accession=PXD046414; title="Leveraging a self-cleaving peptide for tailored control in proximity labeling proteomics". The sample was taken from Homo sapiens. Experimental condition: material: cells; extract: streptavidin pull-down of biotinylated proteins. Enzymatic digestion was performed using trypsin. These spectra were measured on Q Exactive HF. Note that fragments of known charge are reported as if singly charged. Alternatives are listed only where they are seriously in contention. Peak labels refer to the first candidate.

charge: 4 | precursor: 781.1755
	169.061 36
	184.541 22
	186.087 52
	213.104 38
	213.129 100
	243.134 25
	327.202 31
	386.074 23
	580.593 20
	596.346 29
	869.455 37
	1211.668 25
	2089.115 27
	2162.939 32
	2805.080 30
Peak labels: y_5 (596.346); y_7 +WS (869.455); b_2 +GQ (186.087); b_2-NH3 (169.061)
Match: GQLNIHPGPGGSLTAVLADIEVIWSHAIQK, probability 60%
Neutral mass: 3120.673 Da